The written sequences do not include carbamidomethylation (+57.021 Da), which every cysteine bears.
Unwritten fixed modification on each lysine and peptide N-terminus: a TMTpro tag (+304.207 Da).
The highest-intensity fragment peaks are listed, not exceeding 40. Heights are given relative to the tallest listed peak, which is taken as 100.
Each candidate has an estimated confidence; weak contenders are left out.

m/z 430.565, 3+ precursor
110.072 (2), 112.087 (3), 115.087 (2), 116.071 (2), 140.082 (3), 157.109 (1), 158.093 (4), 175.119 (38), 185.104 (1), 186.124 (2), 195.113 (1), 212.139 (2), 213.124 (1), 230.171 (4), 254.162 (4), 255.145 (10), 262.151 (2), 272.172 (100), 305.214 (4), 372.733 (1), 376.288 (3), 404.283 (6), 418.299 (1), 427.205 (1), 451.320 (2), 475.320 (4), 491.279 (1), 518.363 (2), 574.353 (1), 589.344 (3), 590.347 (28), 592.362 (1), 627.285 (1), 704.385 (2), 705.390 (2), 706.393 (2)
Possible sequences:
1) ISSAAEHDR	very strong, 99%
Calculated mass: 1288.6696 Da
Share of listed intensity explained: 24%
Cleavages seen: 5 of 8
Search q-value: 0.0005
Stretches of unproven order: A5-E6, H7-D8
Peak assignments:
y_1 175.119
y_3 427.205
y_5 627.285
b_1 418.299
b_3 592.362
y_1-H2O 157.109
y_1-NH3 158.093
b_3-H2O 574.353
Imm-H 110.072
Imm-R-NH3 112.087
intact tag 305.214

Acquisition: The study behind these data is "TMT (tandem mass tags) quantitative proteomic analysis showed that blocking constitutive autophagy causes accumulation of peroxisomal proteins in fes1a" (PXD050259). Sample from Arabidopsis thaliana. Proteins were proteolysed with trypsin. MS instrument: Q Exactive HF | fragmentation: HCD.